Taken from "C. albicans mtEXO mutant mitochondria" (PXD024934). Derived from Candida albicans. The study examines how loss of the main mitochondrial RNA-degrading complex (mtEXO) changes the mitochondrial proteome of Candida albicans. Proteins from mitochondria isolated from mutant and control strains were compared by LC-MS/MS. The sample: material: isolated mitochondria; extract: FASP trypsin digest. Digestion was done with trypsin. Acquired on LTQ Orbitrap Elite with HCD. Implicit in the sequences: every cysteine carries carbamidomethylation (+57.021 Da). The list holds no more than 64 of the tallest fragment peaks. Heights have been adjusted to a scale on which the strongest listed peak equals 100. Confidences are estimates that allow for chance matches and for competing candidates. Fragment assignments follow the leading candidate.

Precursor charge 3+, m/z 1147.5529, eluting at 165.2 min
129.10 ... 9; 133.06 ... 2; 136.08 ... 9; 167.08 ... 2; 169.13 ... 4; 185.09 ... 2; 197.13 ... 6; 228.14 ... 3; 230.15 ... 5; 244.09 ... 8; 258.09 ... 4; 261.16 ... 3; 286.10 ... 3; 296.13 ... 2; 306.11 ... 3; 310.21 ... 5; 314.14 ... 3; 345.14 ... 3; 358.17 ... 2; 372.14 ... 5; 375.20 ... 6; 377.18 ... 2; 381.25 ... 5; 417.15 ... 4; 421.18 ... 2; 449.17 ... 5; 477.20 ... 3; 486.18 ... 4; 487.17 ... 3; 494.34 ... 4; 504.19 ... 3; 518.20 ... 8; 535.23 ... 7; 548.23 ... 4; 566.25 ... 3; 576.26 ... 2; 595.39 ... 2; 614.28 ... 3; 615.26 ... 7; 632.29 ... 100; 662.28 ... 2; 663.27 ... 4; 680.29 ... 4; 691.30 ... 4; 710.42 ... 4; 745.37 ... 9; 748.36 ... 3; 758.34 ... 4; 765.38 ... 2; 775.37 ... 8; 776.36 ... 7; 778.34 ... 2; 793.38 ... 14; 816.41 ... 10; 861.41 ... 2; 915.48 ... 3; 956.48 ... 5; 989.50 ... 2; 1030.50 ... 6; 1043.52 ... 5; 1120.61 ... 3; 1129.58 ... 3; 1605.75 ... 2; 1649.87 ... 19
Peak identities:
- y2 +NK, 261.16
- y3 +N, 375.20
- y4 +C, 535.23
- y5 +P, 632.29
- y6 +I, 745.37
- y7 +A, 816.41
- y8 +V, 915.48
- y9 +D, 1030.50
- y10 +V, 1129.58
- y14, 1605.75
- b5, 566.25
- b6 +N, 680.29
- b7 +I, 793.38
- b9 +PV, 989.50
- y1-H2O, 129.10
- y3-NH3, 358.17
- y5-NH3, 615.26
- b3-H2O, 286.10
- b4-H2O, 449.17
- b5-H2O, 548.23
- b6-H2O, 662.28
- b6-NH3, 663.27
- b7-H2O, 775.37
- b7-NH3, 776.36
- a7, 765.38
- int SP-H2O, 167.08
- int PV-CO, 169.13
- int SP, 185.09
- int PV, 197.13
- int NI, 228.14
- int PC, 258.09
- int PSE-H2O, 296.13
- int IPV, 310.21
- int PSE, 314.14
- int PCN, 372.14
- int YVN, 377.18
- int PVIA, 381.25
- int PSEY, 477.20
- int PCNN, 486.18
- int PVIAL, 494.34
- int PVIALT, 595.39
- int PSEYVD, 691.30
- immonium Y, 136.08
First choice: ESSYVNIPVIALTDMDSPSEYVDVAIPCNNK
Confidence: 0.90
Precursor error: +6.0 ppm | Cleavages seen: 14 of 30 | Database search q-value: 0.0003 | Protein match: Small ribosomal subunit protein uS2 (RPS0, O42817) | Position in protein: 135-165 | Organism: Candida albicans